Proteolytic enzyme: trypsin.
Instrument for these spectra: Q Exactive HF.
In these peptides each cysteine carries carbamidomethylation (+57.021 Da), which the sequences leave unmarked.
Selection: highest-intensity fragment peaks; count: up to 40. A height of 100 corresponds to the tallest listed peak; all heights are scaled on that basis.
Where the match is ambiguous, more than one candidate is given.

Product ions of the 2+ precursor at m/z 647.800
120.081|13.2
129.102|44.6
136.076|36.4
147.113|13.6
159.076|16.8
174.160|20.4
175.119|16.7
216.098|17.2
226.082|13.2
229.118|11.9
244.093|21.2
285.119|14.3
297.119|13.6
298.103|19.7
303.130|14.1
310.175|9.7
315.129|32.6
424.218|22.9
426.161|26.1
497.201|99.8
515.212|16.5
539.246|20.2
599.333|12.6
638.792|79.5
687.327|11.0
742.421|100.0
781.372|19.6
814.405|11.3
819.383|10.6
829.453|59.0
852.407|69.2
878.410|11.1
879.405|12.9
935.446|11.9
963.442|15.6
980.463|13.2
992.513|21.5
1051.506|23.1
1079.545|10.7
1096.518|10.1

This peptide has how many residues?
Number of residues: 11.

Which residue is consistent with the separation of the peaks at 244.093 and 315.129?
Taking the difference yields 71.036, in agreement with alanine (A), residue mass 71.037.

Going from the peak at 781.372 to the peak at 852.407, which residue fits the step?
The interval measures 71.035 and matches alanine (A), residue mass 71.037.

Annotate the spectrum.
ion	m/z
y1	147.113
y2	310.175
y3	424.218
y4	539.246
y6	781.372
y7	852.407
y8	980.463
y9	1051.506
b2	244.093
b3	315.129
y1-H2O	129.102
y8-NH3	963.442
b2-H2O	226.082
b3-H2O	297.119
b3-NH3	298.103
b4-NH3	426.161
b5-NH3	497.201
a2	216.098
precursor-H2O++	638.792
internal ID	229.118
immonium Y	136.076

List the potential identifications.
QDAQAEIDNYK [near certain]

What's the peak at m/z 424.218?
Assignment for m/z 424.218: y3, i.e. the last 3 residues (NYK), charge 1+.

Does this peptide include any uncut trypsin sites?
No missed cleavages.

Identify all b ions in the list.
b2 and b3.

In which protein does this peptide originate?
V-type proton ATPase subunit G (VMA10, Q59U85), residues 35 to 45.